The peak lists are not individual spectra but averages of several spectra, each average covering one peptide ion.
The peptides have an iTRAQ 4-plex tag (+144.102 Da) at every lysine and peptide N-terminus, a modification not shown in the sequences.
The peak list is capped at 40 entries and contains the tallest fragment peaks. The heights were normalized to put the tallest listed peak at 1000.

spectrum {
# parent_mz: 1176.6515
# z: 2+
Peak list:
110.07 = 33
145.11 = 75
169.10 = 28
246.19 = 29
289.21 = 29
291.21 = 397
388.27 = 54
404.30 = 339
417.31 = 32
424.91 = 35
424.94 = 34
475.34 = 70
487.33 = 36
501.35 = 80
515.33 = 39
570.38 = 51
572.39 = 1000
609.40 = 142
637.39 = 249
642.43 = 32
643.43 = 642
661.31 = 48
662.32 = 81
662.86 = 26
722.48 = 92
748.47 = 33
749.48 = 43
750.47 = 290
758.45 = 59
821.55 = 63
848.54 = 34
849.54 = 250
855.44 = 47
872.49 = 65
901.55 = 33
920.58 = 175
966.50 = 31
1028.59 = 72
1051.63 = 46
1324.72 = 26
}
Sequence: KGYLVAMTGDGVNDAPALK
How sure: 99%
Mods: only the fixed ones
Molecular formula: C96[13C]9H174N25[15N]3O30S
Share of listed intensity explained: 85%
From protein: P-type sodium-transporting ATPase4 (ATP4, A0A143ZZK9)
Protein positions: 856-874
Protein's organism: Plasmodium falciparum
What each peak is: 145.11 (whole tag); 169.10 (internal-AP); 291.21 (y1); 404.30 (y2); 417.31 (b1); 475.34 (y3); 572.39 (y4); 609.40 (a3); 637.39 (b3); 643.43 (y5); 662.86 (b10(2+)); 722.48 (a4); 750.47 (b4); 758.45 (y6); 821.55 (a5); 849.54 (b5); 855.44 (b14(2+)); 872.49 (y7); 920.58 (b6); 1028.59 (y9); 1051.63 (b7); 1324.72 (b10)

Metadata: The biological source of the sample is Plasmodium falciparum. Frag. method: HCD.